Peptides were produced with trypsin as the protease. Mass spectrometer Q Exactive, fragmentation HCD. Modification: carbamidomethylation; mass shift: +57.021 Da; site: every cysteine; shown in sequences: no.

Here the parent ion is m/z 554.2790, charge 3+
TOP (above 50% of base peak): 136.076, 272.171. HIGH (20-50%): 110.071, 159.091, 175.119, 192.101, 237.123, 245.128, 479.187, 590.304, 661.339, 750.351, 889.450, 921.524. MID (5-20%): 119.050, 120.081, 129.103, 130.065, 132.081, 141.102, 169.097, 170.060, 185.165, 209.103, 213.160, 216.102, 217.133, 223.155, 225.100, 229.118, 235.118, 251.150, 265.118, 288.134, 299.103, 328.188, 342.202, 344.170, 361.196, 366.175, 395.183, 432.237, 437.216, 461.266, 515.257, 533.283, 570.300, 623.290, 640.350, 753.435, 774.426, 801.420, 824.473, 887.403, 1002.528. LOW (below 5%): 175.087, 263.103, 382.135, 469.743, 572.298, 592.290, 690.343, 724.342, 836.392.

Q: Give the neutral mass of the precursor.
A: By the relation M = (m/z − 1.00728) × 3, M is 1659.815 Da.

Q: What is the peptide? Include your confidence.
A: YTWAHLDIAGTAWR (firm, 99%)

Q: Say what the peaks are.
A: 110.07 immonium H | 136.08 immonium Y | 159.09 immonium W | 175.12 y1 | 209.10 internal AH | 223.16 internal HL-CO | 229.12 internal LD | 237.12 a2 | 251.15 internal HL | 265.12 b2 | 288.13 internal TW | 342.20 internal LDI | 344.17 y2-NH3 | 361.20 y2 | 366.18 internal HLD | 395.18 internal WAH | 432.24 y3 | 437.22 internal AHLD | 533.28 y4 | 570.30 y10^2 | 572.30 y5-H2O | 590.30 y5 | 661.34 y6 | 690.34 y12-NH3^2 | 774.43 y7 | 887.40 b7 | 889.45 y8 | 1002.53 y9